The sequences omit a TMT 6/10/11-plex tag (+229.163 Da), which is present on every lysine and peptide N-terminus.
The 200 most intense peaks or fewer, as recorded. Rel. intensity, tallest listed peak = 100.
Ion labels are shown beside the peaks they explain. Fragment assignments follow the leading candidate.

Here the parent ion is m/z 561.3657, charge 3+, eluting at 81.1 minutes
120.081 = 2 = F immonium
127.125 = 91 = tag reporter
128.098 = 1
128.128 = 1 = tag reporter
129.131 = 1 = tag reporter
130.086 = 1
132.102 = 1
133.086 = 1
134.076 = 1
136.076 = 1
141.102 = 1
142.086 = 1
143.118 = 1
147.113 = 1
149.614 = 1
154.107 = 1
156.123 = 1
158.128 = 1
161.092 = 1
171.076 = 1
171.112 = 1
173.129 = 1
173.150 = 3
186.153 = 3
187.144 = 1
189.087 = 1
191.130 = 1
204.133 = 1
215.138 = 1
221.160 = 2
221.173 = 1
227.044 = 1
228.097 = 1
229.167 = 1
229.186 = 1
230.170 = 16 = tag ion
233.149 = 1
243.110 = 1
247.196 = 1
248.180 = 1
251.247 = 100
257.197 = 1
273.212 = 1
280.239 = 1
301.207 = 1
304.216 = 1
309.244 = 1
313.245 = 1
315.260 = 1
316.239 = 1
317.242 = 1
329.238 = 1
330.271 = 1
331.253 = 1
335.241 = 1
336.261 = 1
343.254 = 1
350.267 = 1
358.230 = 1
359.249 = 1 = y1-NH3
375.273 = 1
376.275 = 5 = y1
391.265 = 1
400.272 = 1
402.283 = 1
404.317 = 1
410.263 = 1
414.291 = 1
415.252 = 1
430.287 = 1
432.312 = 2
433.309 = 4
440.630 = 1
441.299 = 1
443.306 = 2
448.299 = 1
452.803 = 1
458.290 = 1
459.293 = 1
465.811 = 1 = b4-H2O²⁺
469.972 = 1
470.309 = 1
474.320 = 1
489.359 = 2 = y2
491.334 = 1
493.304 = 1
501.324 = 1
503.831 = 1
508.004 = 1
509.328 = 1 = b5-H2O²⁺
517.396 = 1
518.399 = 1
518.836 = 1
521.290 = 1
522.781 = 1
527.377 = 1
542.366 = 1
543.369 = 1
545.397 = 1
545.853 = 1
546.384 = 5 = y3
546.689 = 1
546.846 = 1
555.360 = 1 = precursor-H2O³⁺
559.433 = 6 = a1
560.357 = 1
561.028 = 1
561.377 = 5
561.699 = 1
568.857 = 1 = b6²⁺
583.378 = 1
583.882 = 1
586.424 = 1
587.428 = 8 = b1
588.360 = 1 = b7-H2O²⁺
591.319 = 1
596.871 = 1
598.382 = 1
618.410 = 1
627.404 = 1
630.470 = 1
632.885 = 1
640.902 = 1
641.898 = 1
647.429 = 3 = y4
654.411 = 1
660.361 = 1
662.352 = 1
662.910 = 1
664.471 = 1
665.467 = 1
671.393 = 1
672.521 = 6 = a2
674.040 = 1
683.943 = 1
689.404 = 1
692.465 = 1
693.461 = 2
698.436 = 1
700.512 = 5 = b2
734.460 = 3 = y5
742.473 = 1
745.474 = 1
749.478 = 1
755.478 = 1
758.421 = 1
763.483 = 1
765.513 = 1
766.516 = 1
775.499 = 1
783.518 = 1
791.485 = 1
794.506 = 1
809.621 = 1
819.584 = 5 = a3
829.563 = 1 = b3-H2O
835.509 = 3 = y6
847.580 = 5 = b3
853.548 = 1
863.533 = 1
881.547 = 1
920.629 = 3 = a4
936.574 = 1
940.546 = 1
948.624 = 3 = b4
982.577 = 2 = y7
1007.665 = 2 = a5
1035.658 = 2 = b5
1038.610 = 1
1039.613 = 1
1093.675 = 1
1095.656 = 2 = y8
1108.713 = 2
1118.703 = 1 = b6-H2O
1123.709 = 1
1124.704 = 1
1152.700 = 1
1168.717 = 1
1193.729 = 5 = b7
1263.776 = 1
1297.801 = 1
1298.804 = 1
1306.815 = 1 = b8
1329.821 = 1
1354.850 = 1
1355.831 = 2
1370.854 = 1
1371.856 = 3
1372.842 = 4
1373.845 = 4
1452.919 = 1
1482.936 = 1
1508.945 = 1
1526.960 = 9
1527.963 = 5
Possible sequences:
* KLFTSTGLK (99%)
Chemical formula: C70[13C]12H139N14[15N]3O19
Theoretical neutral mass: 1681.0747 Da
Intensity explained: 48%
Bond coverage: 8 of 8
Protein's organism: Homo sapiens
Measured neutral mass: 1681.075 Da
Order not fixed by the main ion series: none

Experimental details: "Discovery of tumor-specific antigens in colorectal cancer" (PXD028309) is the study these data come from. The origin of the sample is Homo sapiens. The study searches for MHC class I-presented tumor-specific antigens in colorectal cancer using a proteogenomic approach with personalized RNA-seq databases. Immunopeptidomes were profiled from colorectal cancer cell lines (four TMT-multiplexed technical replicates per line) and from patient tumors with matched normal adjacent tissue multiplexed in one run per patient. Sample details: material: colon tissue (tumor and matched normal adjacent tissue); clinical group: colorectal cancer patient; extract: MHC class I immunoprecipitation (W6/32); tmt channels: normal adjacent tissue (126) and tumor (127N). Proteolysis was carried out with trypsin. Analysis was carried out on Orbitrap Exploris 480.